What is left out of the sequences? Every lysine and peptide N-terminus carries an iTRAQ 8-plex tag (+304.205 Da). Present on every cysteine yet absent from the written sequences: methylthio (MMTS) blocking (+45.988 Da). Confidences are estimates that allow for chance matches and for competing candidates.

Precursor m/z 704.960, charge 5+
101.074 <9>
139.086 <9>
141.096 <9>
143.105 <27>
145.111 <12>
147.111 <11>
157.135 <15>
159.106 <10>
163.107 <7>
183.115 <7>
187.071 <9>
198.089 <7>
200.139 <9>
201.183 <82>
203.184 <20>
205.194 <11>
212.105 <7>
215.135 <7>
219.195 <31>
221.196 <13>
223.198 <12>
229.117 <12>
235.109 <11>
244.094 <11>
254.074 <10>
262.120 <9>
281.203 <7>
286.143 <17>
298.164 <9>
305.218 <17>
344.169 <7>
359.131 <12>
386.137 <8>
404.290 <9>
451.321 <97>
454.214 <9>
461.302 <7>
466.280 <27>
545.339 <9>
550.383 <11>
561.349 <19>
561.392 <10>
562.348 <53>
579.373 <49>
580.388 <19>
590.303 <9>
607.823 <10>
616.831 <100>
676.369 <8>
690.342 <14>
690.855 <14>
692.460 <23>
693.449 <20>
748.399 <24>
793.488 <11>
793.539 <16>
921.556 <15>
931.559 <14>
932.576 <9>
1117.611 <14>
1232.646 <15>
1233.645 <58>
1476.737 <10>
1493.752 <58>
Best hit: RLLEDGEDFNLGDALDSSNSM[Oxidation]QTIQK (prob. 90%)
Mods: oxidation on M21; Elemental formula: C134[13C]14H242N40[15N]2O54S; Backbone bonds with an ion: 8 of 25; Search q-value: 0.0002; Observed mass: 3519.764 Da
Annotated peaks:
internal GDA	244.094
y1	451.321
b5++	466.280
y2-NH3	562.348
y2	579.373
b8-H2O++	607.823
b8++	616.831
y3	692.460
y5	921.556
b5	931.559
b7	1117.611
b8	1232.646
b10-NH3	1476.737
b10	1493.752

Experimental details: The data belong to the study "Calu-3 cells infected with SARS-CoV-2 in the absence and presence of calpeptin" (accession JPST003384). organism=Homo sapiens. Digestion: trypsin. Instrument = TripleTOF 5600.